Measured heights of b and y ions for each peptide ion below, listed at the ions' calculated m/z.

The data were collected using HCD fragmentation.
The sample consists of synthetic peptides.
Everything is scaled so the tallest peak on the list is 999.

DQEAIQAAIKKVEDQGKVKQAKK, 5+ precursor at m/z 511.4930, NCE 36
147.113 397 y1
244.093 843 b2
275.208 93 y2
301.703 24 y5^2+
346.245 73 y3
351.237 39 y6^2+
373.135 203 b3
377.228 8 y10^3+
415.285 31 y7^2+
443.795 78 y8^2+
444.173 194 b4
453.265 16 y12^3+
474.303 91 y4
495.963 58 y13^3+
507.825 266 y9^2+
538.661 175 y14^3+
565.338 151 y10^2+
576.356 189 y15^3+
598.835 23 b11^2+
600.035 335 y16^3+
602.398 105 y5
623.714 999 y17^3+
629.859 147 y11^2+
666.400 578 y18^3+
679.394 260 y12^2+
701.467 109 y6
704.095 169 y19^3+
727.774 43 y20^3+
743.441 234 y13^2+
807.489 148 y14^2+
829.562 15 y7
864.031 48 y15^2+
886.583 40 y8
899.549 55 y16^2+
935.068 67 y17^2+
1014.642 14 y9

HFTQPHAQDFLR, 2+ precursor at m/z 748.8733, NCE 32
175.119 158 y1
285.135 999 b2
288.203 31 y2
386.182 104 b3
435.271 305 y3
443.730 66 y7^2+
492.257 150 y8^2+
514.241 166 b4
531.741 17 b9^2+
550.298 39 y4
606.810 22 y10^2+
611.294 16 b5
678.357 60 y5
680.344 82 y11^2+
748.353 27 b6
819.390 19 b7
886.453 98 y7
947.448 16 b8
983.506 961 y8
1062.475 42 b9
1111.564 108 y9
1212.612 556 y10
1322.628 22 b11
1359.680 144 y11

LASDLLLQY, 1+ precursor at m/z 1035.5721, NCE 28
182.081 2 y1
185.128 24 b2
272.160 16 b3
310.140 119 y2
387.187 325 b4
423.224 75 y3
500.271 831 b5
536.308 39 y4
613.356 999 b6
649.392 16 y5
726.440 291 b7
851.451 5 y7
854.498 132 b8

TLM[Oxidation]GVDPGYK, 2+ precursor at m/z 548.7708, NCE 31
147.113 43 y1
215.139 154 b2
310.176 50 y2
362.174 30 b3
367.198 40 y3
441.705 85 y8^2+
464.250 999 y4
498.247 15 y9^2+
518.264 6 b5
579.277 74 y5
633.291 7 b6
678.346 24 y6
735.367 270 y7
882.403 306 y8

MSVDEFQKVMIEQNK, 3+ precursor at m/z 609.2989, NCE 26
147.113 28 y1
219.080 170 b2
261.156 47 y2
318.148 9 b3
381.694 8 y6^2+
389.214 34 y3
433.175 12 b4
483.223 24 b8^2+
495.276 38 y8^2+
518.257 95 y4
532.758 18 b9^2+
559.305 8 y9^2+
562.218 18 b5
631.341 138 y5
632.840 78 y10^2+
697.361 118 y11^2+
709.286 8 b6
754.874 376 y12^2+
762.381 192 y6
804.409 562 y13^2+
837.345 26 b7
847.925 999 y14^2+
861.450 104 y7
965.440 35 b8
989.545 59 y8
1064.508 39 b9
1117.603 32 y9
1195.549 6 b10
1264.672 6 y10

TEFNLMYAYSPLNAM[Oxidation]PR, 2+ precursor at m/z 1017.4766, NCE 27
231.098 130 b2
272.172 125 y2
378.166 123 b3
492.209 145 b4
605.293 203 b5
814.424 815 y7
899.397 135 b7
901.456 704 y8
902.431 92 y15^2+
1064.519 752 y9
1135.556 678 y10
1298.620 999 y11
1429.660 511 y12

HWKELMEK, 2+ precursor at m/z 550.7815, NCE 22
147.113 364 y1
276.155 124 y2
324.146 905 b2
477.729 107 b7^2+
482.252 475 y7^2+
520.280 103 y4
649.323 118 y5
777.417 999 y6
825.408 117 b6
954.450 389 b7
963.497 945 y7

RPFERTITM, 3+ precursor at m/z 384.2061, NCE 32
150.058 999 y1
251.106 163 y2
254.161 196 b2
343.690 574 b5^2+
394.214 890 b6^2+
401.230 71 b3
450.756 403 b7^2+
501.280 300 b8^2+
530.272 97 b4

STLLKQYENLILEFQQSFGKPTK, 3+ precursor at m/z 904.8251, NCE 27
147.113 111 y1
189.087 76 b2
248.160 59 y2
302.171 447 b3
345.213 999 y3
415.255 271 b4
473.308 92 y4
510.777 37 y9^2+
530.330 218 y5
539.282 450 b9^2+
543.350 81 b5
584.311 256 y10^2+
595.824 812 b10^2+
648.833 162 y11^2+
652.366 334 b11^2+
671.409 153 b6
677.398 171 y6
705.375 300 y12^2+
708.909 147 b12^2+
761.917 117 y13^2+
764.430 342 y7
773.430 136 b13^2+
818.459 57 y14^2+
834.472 92 b7
875.480 239 y15^2+
892.489 336 y8
910.993 34 b15^2+
940.002 110 y16^2+
963.515 130 b8
975.023 60 b16^2+
1018.539 38 b17^2+
1020.547 303 y9
1021.533 410 y17^2+
1077.557 428 b9
1085.563 518 y18^2+
1149.610 409 y19^2+
1167.616 391 y10
1190.642 483 b10
1206.152 166 y20^2+
1262.694 42 y21^2+
1283.681 32 b22^2+
1296.658 366 y11
1303.726 274 b11
1409.742 480 y12
1416.810 95 b12
1522.826 84 y13
1545.852 126 b13
1692.921 38 b14

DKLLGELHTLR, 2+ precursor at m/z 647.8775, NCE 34
175.119 999 y1
244.129 285 b2
288.203 105 y2
357.213 322 b3
389.251 77 y3
413.233 45 y7^2+
469.775 85 y8^2+
470.297 90 b4
526.310 176 y4
526.317 176 y9^2+
527.319 35 b5
639.394 133 y5
768.436 79 y6
825.458 764 y7
938.542 584 y8
1051.626 250 y9